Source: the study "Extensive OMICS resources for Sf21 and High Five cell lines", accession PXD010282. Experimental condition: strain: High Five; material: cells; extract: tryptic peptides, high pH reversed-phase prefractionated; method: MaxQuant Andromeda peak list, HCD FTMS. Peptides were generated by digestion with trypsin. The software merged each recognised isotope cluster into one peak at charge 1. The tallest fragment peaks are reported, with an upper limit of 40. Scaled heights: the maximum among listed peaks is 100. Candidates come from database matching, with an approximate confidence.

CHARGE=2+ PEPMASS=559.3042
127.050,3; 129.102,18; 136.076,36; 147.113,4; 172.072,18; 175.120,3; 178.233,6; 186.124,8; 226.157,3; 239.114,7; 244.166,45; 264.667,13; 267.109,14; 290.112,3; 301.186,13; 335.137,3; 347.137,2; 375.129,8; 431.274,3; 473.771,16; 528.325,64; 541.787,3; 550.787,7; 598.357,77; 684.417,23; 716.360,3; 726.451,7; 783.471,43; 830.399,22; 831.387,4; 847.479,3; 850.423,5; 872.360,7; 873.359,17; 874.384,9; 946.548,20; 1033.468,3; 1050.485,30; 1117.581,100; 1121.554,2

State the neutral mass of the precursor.
1116.594 Da, from (m/z − 1.00728) × 2.

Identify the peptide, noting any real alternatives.
GNYGKPSIGPK, 0.99

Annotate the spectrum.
{"129.10": "y1-H2O", "136.08": "immonium Y", "147.11": "y1", "172.07": "b2", "186.12": "GK internal", "226.16": "y2-H2O", "244.17": "y2", "301.19": "y3", "335.14": "b3", "375.13": "b4-NH3", "473.77": "y9++", "550.79": "p-NH3++", "598.36": "y6", "726.45": "y7", "783.47": "y8"}